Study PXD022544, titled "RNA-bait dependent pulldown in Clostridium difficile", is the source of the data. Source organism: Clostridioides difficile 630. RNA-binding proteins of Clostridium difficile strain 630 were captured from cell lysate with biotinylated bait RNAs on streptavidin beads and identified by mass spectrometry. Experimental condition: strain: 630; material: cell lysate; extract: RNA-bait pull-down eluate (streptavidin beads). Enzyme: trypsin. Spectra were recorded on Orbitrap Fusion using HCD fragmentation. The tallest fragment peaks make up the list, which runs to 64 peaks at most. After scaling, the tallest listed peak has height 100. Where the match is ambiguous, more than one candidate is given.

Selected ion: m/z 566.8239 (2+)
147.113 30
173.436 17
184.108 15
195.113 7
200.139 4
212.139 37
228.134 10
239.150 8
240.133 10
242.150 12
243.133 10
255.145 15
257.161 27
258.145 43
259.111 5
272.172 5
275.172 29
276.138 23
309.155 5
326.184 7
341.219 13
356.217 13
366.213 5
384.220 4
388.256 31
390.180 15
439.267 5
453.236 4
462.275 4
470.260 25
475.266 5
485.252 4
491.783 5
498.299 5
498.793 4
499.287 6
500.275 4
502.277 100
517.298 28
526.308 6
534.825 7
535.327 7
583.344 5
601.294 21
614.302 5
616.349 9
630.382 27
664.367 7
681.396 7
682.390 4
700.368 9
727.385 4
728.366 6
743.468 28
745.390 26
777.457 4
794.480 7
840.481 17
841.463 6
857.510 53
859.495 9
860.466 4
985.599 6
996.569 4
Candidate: M(+15.99)KNLLEIQK
Conf.: secure
Formula: C49H89N13O15S
Precursor mass error: +0.9 ppm
Intensity explained: 64%
Cleavages seen: 8 of 8
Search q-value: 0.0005
Protein's organism: Clostridioides difficile
Precursor neutral mass: 1131.633 Da
Marked peaks: 147.113 is y1 +K, 275.172 is y2 +Q, 388.256 is y3 +I, 517.298 is y4 +E, 630.382 is y5 +L, 743.468 is y6 +L, 857.510 is y7 +N, 985.599 is y8 +K, 276.138 is b2 +M(+15.99)K, 390.180 is b3 +N, 616.349 is b5 +LL, 745.390 is b6 +E, 257.161 is y2-H2O, 258.145 is y2-NH3, 499.287 is y4-H2O, 500.275 is y4-NH3, 212.139 is b2-CH4SO, 259.111 is b2-NH3, 326.184 is b3-CH4SO, 439.267 is b4-CH4SO, 485.252 is b4-H2O, 243.133 is b4-H2O^2, 681.396 is b6-CH4SO, 727.385 is b6-H2O, 728.366 is b6-NH3, 794.480 is b7-CH4SO, 534.825 is parent-CH4SO^2, 200.139 is NL-CO internal, 228.134 is NL internal, 242.150 is IQ internal, 341.219 is NLL internal, 356.217 is LLE internal, 470.260 is NLLE internal, 535.327 is parent-CH4SO^2+i